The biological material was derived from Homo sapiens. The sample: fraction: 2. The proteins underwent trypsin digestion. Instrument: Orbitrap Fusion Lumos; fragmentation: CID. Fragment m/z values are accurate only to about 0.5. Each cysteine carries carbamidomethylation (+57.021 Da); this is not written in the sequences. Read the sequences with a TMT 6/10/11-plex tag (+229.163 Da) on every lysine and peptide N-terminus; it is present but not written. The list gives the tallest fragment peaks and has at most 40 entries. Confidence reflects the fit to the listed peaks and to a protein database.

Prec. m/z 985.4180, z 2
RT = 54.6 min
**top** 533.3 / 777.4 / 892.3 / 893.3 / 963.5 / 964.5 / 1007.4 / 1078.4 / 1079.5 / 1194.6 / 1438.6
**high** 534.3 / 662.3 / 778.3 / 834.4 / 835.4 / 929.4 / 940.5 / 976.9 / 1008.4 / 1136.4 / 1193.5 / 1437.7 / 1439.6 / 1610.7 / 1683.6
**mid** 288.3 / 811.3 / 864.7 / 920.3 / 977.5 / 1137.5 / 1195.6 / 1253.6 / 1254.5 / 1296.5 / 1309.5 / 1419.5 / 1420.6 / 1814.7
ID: MGDEDDDESCAVELR (confident, 99%)
Formula: C74[13C]4H125N20[15N]O34S2; Calculated mass: 1968.8244 Da; Matched intensity: 48%; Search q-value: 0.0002; Organism: Homo sapiens; Observed mass: 1968.821 Da
Peak assignments:
y2+: 288.3
y7+: 834.4
y8+: 963.5
y9+: 1078.4
y10+: 1193.5
y12+: 1437.7
b3+: 533.3
b4+: 662.3
b5+: 777.4
b6+: 892.3
b7+: 1007.4
b8+: 1136.4
y12-H2O+: 1419.5
y12-NH3+: 1420.6
b5+ 13C: 778.3
b7+ 13C: 1008.4
b8+ 13C: 1137.5